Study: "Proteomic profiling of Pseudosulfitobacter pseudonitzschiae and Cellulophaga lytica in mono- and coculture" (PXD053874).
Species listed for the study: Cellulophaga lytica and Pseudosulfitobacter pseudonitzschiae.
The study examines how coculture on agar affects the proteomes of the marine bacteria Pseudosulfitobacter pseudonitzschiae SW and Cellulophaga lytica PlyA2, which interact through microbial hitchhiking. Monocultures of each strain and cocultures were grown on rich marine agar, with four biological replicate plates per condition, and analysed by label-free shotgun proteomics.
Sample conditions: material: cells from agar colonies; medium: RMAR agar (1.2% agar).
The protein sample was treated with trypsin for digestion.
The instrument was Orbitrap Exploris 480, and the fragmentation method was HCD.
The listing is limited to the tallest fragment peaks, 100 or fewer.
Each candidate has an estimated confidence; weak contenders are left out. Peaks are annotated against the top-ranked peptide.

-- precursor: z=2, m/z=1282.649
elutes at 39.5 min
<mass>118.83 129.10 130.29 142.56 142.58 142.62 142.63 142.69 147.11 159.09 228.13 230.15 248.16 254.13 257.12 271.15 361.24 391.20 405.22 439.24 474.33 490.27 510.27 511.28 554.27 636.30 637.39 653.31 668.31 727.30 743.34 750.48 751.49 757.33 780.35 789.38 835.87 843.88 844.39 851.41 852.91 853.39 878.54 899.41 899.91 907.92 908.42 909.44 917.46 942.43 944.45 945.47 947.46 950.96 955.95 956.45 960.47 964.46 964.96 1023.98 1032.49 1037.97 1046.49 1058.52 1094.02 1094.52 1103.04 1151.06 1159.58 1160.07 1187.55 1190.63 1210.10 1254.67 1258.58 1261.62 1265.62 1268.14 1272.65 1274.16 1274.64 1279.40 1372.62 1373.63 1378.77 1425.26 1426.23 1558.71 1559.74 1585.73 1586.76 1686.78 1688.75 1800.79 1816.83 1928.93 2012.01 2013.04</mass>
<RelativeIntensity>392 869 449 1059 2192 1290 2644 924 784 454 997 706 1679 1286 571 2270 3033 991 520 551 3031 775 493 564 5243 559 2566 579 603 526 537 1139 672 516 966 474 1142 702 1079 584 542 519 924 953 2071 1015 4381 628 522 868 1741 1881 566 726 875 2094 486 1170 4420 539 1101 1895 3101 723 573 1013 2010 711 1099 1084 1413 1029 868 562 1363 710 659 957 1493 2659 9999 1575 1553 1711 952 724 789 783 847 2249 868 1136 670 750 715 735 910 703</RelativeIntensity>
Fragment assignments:
m/z 147.11: y1
m/z 248.16: y2
m/z 361.24: y3
m/z 474.33: y4
m/z 637.39: y5
m/z 750.48: y6
m/z 878.54: y7
m/z 271.15: b2
m/z 439.24: b4
m/z 554.27: b5
m/z 668.31: b6
m/z 944.45: b8
m/z 1058.52: b9
m/z 1187.55: b10
m/z 1258.58: b11
m/z 1372.62: b12
m/z 1558.71: b13
m/z 1686.78: b14
m/z 843.88: b14^2+
m/z 907.92: b15^2+
m/z 964.46: b16^2+
m/z 129.10: y1-H2O
m/z 230.15: y2-H2O
m/z 254.13: b2-NH3
m/z 899.41: b15-NH3^2+
m/z 955.95: b16-NH3^2+
m/z 1094.02: b18-NH3^2+
m/z 391.20: int(NYI)
m/z 405.22: int(QLY)
m/z 159.09: W immonium
m/z 844.39: b14^2+ iso1
m/z 945.47: b8 iso1
m/z 1094.52: b18-NH3^2+ iso1
m/z 1373.63: b12 iso1
Peptide: NRPADNYINEANWQQLYLLTK
Est. probability: 99%
Other contenders: nothing close
Modifications: none; Theoretical neutral mass: 2563.2819 Da; Share of listed intensity explained: 37%; Species: Cellulophaga lytica; Observed mass: 2563.283 Da